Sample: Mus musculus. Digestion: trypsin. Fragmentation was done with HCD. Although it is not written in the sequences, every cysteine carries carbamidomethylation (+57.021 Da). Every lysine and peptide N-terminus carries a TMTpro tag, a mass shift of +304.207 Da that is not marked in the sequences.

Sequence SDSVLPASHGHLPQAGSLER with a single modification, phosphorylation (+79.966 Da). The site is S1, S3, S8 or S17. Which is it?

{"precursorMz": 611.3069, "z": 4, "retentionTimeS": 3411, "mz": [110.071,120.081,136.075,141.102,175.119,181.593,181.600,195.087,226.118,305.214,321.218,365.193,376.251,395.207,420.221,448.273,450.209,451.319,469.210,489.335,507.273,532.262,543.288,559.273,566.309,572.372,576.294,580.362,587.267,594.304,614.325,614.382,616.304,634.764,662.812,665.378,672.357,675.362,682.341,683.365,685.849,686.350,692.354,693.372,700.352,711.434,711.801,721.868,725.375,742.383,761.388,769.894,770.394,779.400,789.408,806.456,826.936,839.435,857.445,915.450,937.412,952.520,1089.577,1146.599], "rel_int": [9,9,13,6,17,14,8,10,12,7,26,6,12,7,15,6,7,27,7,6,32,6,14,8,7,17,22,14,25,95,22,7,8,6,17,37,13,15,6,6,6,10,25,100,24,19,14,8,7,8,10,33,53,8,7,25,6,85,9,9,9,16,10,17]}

Checked against y8(2+) at 469.210 and y8 at 937.412: S17 fits, no fit for S8. The evidence from b3 at 594.304, b4 at 693.372 and b5 at 806.456 fits S17 and not S3. Fits S17, not S1: b2 at 507.273, b3 at 594.304 and b4 at 693.372. Position of the modification: S17. Written out: SDSVLPASHGHLPQAGS(+79.97)LER.

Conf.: almost certain
What each peak is:
- 110.07: imm(H)
- 175.12: y1
- 195.09: int(HG)
- 226.12: int(PQ)
- 305.21: cleaved tag
- 420.22: y8-H3PO4(2+)
- 450.21: int(PASHG)
- 469.21: y8(2+)
- 507.27: b2
- 543.29: y5-H3PO4
- 566.31: a3
- 576.29: b3-H2O
- 587.27: int(PASHGH)
- 594.30: b3
- 614.33: y6-H3PO4
- 665.38: a4
- 675.36: b4-H2O
- 685.85: y13-H3PO4(2+)
- 686.35: y13-H3PO4(2+) 13C
- 693.37: b4
- 742.38: y7-H3PO4
- 769.89: y15-H3PO4(2+)
- 770.39: y15-H3PO4(2+) 13C
- 806.46: b5
- 839.44: y8-H3PO4
- 857.45: b14-NH3(2+)
- 937.41: y8
- 952.52: y9-H3PO4
- 1089.58: y10-H3PO4
- 1146.60: y11-H3PO4